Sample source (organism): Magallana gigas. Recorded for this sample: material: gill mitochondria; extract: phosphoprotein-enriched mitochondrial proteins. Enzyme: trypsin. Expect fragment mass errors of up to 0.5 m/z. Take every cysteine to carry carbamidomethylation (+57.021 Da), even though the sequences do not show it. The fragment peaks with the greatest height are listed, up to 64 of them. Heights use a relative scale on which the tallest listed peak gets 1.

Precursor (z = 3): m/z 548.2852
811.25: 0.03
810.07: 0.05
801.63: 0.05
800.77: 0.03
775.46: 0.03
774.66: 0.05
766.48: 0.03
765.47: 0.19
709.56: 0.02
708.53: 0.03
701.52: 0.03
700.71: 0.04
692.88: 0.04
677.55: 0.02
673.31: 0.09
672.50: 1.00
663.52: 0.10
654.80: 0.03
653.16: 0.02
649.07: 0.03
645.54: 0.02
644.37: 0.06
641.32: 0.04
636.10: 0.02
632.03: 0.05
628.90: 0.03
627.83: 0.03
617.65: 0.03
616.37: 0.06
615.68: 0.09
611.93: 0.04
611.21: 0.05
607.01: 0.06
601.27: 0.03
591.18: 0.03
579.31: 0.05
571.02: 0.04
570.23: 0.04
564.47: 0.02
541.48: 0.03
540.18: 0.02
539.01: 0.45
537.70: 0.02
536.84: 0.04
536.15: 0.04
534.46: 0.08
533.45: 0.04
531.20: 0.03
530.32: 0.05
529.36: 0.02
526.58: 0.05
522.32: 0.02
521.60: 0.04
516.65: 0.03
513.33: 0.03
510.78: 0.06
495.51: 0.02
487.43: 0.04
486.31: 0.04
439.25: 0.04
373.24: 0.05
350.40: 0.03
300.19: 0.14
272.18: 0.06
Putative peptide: LWLQEDKEDLTPR, probability 99%
Chemical formula: C73H115N19O24 | Share of listed intensity explained: 39% | Neutral mass: 1641.834 Da | Residues the ladder does not order: Q4-E8, T11-R13
Matched peaks: 300.19 = b2, 373.24 = y3, 486.31 = y4, 601.27 = y5, 615.68 = y10++, 663.52 = y11-H2O++, 672.50 = y11++, 765.47 = y12++